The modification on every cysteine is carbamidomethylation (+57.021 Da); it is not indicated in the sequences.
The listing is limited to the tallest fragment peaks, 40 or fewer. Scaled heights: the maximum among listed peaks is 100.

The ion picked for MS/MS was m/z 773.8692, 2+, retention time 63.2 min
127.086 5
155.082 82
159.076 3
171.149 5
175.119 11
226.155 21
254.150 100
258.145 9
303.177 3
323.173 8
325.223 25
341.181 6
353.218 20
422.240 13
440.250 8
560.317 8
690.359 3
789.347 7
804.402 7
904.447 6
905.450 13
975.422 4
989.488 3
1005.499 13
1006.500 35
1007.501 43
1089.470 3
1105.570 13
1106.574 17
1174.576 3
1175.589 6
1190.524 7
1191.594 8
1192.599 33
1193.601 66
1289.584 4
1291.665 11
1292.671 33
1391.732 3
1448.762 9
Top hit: SAVVTNWGNEEQGR
ID confidence: fairly confident
Modified residues: none; Monoisotopic mass: 1545.7172 Da; Error: +4.3 ppm; Matched intensity: 8%; Protein's organism: Caenorhabditis elegans; Termini: one end was not made by the enzyme
Peak assignments: 175.119 is y1, 789.347 is y7, 975.422 is y8, 1089.470 is y9, 1190.524 is y10, 1289.584 is y11, 159.076 is b2, 258.145 is b3, 440.250 is b5-H2O

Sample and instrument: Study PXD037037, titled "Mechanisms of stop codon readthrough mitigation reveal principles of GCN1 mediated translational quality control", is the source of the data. Species listed for the study: Caenorhabditis elegans and Homo sapiens. Peptides were produced with trypsin as the protease. Note that the data were acquired on Q Exactive HF with HCD fragmentation.